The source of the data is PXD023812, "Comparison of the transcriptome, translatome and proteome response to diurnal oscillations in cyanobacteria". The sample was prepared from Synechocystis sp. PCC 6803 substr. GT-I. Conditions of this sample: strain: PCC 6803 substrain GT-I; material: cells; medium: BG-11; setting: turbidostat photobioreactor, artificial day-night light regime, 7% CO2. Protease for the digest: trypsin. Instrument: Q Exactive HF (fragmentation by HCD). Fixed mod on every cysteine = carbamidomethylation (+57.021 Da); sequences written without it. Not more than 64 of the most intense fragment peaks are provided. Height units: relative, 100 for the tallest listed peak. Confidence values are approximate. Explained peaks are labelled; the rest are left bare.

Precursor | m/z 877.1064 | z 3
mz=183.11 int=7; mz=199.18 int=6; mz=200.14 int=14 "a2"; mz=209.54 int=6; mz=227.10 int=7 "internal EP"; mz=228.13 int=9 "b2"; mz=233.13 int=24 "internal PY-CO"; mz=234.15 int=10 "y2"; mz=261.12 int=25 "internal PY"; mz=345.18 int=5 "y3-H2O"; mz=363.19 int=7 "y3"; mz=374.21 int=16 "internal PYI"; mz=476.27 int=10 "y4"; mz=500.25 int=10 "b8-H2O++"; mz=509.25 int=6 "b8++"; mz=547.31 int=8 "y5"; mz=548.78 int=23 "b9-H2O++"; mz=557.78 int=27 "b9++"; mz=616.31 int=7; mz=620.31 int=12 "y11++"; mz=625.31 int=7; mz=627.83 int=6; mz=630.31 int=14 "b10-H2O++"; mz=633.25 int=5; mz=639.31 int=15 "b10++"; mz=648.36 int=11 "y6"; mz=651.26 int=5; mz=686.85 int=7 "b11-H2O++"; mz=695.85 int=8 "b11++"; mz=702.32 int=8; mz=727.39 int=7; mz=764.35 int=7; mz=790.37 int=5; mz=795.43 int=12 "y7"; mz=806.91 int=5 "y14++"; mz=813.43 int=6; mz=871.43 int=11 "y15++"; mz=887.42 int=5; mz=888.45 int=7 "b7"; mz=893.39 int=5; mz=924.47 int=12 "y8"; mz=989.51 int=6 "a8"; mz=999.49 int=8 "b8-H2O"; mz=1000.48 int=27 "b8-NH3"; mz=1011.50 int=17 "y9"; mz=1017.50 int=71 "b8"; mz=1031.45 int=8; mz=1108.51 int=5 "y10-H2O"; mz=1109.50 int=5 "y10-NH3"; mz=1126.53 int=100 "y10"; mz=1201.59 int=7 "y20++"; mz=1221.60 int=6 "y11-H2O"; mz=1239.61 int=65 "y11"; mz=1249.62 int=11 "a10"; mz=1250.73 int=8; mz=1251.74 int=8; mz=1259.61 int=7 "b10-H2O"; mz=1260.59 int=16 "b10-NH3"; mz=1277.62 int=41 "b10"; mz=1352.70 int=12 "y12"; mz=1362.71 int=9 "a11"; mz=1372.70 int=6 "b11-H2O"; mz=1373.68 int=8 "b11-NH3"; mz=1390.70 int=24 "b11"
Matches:
- QVFERDLEPYIIN[Deamidated]SEFTALESK (prob. 99%)
Mods: deamidation on N13; Mass error: +0.6 ppm; Matched intensity: 87%; Backbone bonds with an ion: 15 of 21; Taxon: Synechocystis sp.; Observed mass: 2628.297 Da